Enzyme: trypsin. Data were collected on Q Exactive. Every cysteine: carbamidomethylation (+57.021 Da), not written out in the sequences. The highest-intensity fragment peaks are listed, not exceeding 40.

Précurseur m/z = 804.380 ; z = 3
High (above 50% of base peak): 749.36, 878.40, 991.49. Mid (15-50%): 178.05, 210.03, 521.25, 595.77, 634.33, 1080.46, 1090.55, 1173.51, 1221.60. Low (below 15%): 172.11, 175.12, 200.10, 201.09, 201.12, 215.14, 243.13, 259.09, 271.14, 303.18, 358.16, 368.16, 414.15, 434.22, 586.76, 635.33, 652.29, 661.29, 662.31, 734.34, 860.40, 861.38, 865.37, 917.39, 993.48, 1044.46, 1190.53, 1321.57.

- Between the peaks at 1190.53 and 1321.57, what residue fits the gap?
  The spacing comes out at 131.04. That corresponds to methionine (M), residue mass 131.04.

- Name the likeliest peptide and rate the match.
  QAAN(deam)AKEFAEEMVLEDISMQR - highly likely, 85%

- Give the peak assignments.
  a2+ (172.11); y1+ (175.12); b2+ (200.10); internal AE (201.09); internal IS (201.12); internal LE-CO (215.14); internal LE (243.13); internal EE (259.09); b3+ (271.14); y2+ (303.18); internal LED (358.16); b4-H2O+ (368.16); y3+ (434.22); y4+ (521.25); b11-H2O++ (586.76); b11++ (595.77); y5+ (634.33); b12-H2O++ (652.29); b12++ (661.29); y6+ (749.36); y7-H2O+ (860.40); y7-NH3+ (861.38); y7+ (878.40); y8+ (991.49); b10-NH3+ (1044.46); y9+ (1090.55); b11-NH3+ (1173.51); b11+ (1190.53); y10+ (1221.60); b12+ (1321.57)

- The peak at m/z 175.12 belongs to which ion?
  Assignment for m/z 175.12: y1+, i.e. the last residue (R), charge 1+.